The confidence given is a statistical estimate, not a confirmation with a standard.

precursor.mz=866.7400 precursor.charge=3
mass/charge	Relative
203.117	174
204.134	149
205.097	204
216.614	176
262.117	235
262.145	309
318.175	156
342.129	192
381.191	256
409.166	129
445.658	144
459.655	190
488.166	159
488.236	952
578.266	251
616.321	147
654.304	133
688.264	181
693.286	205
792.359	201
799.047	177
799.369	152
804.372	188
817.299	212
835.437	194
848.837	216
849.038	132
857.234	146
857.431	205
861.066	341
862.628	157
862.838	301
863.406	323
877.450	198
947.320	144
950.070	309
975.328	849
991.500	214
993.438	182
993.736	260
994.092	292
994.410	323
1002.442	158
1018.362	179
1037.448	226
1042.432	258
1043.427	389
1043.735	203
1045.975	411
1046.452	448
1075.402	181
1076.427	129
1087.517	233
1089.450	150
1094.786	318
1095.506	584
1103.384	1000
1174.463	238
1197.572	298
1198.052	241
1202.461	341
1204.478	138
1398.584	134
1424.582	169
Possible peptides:
1) GFGFVSFERHEDAQKAVDEMNGK - 99%
PTMs: none; Molecular formula: C113H168N32O37S; Monoisotopic mass: 2597.1969 Da; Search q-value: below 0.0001; Precursor neutral mass: 2597.198 Da; Order not fixed by the main ion series: G1-F2, S6-Q14, E19-M20, G22-K23
Fragment matches: 204.134 = y2 | 205.097 = b2 | 262.117 = b3 | 318.175 = y3 | 578.266 = y5 | 693.286 = y6 | 792.359 = y7 | 804.372 = b14^2 | 861.066 = parent-NH3^3 | 863.406 = y8 | 991.500 = y9 | 1037.448 = y18-NH3^2 | 1045.975 = y18^2 | 1095.506 = y19^2 | 1197.572 = y21^2 | 1198.052 = b21^2

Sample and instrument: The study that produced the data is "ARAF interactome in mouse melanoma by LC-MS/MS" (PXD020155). Biological source: Mus musculus. Recorded for this sample: strain: NRAS-mutated mouse melanoma cells; material: cultured melanoma cells; medium: HAM F-12 with 10% fetal bovine serum; extract: anti-ARAF immunoprecipitation, on-bead tryptic digest. The proteins were cleaved with trypsin. MS2 spectra: HCD, acquired on Q Exactive HF-X.